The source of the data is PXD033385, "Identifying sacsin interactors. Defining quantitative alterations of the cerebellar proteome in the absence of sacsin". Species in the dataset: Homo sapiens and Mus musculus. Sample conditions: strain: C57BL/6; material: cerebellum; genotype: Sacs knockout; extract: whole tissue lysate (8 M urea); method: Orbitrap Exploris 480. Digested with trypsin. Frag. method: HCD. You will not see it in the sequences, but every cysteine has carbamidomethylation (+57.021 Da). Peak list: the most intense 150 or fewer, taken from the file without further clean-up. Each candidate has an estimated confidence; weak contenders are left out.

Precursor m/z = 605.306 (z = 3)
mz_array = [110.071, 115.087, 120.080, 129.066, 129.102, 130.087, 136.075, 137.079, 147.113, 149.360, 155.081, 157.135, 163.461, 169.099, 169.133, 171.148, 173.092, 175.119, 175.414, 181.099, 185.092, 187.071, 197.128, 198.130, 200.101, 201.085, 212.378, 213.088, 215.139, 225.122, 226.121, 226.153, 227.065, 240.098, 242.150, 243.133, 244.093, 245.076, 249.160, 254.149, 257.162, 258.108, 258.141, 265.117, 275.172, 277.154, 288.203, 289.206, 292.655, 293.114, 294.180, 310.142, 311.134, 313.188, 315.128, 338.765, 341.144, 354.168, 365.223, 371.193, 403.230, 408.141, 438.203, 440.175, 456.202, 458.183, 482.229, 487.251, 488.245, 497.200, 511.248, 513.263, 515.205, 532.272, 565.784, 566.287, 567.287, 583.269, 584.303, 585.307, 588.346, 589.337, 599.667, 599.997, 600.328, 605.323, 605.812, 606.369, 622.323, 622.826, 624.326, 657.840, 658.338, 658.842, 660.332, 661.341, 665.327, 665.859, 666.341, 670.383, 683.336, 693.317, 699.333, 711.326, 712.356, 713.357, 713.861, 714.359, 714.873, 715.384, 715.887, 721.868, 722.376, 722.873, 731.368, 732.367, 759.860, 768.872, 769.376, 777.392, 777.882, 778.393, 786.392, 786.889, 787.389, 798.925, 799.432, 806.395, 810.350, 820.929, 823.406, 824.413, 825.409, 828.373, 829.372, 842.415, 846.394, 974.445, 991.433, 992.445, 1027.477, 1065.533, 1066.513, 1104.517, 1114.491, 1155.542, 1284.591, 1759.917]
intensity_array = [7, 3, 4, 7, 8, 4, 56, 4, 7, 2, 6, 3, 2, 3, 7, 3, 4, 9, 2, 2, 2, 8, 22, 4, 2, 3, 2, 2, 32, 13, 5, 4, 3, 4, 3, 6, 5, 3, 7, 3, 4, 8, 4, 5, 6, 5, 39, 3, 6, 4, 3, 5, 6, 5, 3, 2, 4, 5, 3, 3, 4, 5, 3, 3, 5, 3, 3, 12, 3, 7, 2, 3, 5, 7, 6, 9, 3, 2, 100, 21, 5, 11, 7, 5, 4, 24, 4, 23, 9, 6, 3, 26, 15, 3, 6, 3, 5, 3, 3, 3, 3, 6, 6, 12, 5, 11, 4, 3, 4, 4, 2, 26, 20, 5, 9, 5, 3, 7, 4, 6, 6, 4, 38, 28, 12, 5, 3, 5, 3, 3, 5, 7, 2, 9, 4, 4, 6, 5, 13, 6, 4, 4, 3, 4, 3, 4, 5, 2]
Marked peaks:
m/z 288.20: y2
m/z 786.39: y14^2
m/z 215.14: a2
m/z 786.89: y14^2 isotope
m/z 657.84: y12^2
m/z 721.87: y13^2
m/z 722.38: y13^2 isotope
m/z 658.34: y12^2 isotope
m/z 225.12: b2-H2O
m/z 787.39: y14^2 2nd isotope
m/z 713.36: y6-H2O
m/z 731.37: y6
m/z 622.32: y11^2
m/z 175.12: y1
m/z 258.11: internal-ADA
m/z 532.27: y4
m/z 777.39: y14-H2O^2
m/z 846.39: y7
m/z 660.33: y5
m/z 777.88: y14-NH3^2
m/z 565.78: y10^2
m/z 243.13: b2
m/z 622.83: y11^2 isotope
m/z 722.87: y13^2 2nd isotope
m/z 732.37: y6 isotope
m/z 354.17: b3-H2O
m/z 974.45: y9
m/z 244.09: internal-GAD
m/z 313.19: internal-QAI
m/z 403.23: y3
m/z 1065.53: b10-H2O
m/z 658.84: y12^2 2nd isotope
m/z 482.23: b4-H2O
m/z 666.34: b6-H2O
m/z 289.21: y2 isotope
m/z 371.19: internal-LEQ
m/z 661.34: y5 isotope
m/z 315.13: internal-DAQ
m/z 714.36: y6-H2O isotope
m/z 1066.51: b10-NH3
Assignment: ELEQAIRGADAQEDLR, probability 0.99
Mods: none; Elemental formula: C74H124N24O29; Calculated mass: 1812.8966 Da; Share of listed intensity explained: 37%; Bond coverage: 13 of 15; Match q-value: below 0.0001